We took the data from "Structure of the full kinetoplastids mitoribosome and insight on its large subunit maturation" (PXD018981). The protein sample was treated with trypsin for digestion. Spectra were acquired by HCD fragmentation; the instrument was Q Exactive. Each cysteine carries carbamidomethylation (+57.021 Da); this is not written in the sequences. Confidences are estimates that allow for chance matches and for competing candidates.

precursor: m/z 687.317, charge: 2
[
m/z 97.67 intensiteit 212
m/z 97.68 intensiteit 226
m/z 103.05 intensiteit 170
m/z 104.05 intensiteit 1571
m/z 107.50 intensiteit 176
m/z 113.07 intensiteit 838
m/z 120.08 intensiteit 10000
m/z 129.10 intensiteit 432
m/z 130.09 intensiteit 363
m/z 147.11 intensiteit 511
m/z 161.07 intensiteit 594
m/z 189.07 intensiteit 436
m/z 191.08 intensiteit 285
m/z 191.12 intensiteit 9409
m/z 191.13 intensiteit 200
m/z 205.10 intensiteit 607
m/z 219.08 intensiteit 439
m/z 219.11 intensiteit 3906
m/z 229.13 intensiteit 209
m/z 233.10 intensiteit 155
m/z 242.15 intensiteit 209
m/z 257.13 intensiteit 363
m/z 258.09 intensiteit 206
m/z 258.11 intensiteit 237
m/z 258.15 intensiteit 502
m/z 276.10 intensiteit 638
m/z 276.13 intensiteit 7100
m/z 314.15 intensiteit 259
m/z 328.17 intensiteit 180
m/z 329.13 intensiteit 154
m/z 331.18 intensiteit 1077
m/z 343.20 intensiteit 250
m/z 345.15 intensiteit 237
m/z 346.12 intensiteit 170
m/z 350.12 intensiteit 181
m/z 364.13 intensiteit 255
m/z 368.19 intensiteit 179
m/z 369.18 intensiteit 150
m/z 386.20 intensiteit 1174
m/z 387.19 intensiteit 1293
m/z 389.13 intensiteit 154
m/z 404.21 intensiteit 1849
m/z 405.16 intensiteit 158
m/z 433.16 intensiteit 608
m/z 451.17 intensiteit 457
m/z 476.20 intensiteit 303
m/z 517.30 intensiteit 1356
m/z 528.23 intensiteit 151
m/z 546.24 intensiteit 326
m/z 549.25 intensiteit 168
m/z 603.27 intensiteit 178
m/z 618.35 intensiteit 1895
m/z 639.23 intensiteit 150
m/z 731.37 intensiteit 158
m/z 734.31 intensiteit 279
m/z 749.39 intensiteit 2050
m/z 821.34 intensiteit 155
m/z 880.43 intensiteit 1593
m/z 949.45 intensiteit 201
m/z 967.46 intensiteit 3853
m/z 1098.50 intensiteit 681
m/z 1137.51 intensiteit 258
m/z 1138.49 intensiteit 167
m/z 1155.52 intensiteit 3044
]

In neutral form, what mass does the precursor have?
1372.619 Da, i.e. (m/z − 1.00728) × 2.

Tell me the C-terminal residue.
The residue is lysine (K).

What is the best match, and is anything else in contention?
AFGMSMMTIQEK
P(correct): 0.99

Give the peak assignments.
147.11: y1, 404.21: y3, 517.30: y4, 618.35: y5, 749.39: y6, 880.43: y7, 967.46: y8, 1155.52: y10, 219.11: b2, 276.13: b3, 129.10: y1-H2O, 130.09: y1-NH3, 258.15: y2-H2O, 386.20: y3-H2O, 387.19: y3-NH3, 731.37: y6-H2O, 949.45: y8-H2O, 1137.51: y10-H2O, 1138.49: y10-NH3, 476.20: b5-H2O, 191.12: a2, 161.07: internal GM-CO, 189.07: internal GM, 191.08: internal MS-CO, 205.10: internal FG, 219.08: internal MS, 233.10: internal MT, 242.15: internal IQ, 258.09: internal GMS-H2O, 258.11: internal QE, 276.10: internal GMS, 343.20: internal TIQ, 350.12: internal MSM, 451.17: internal SMMT, 104.05: immonium M, 120.08: immonium F

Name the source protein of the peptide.
Uncharacterized protein (LtaPh_2005600, A0A640KEI6, Leishmania tarentolae), residues 188 to 199.

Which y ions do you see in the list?
y1, y3, y4, y5, y6, y7, y8 and y10.

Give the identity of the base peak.
m/z 120.08 represents immonium F, namely the immonium ion of phenylalanine.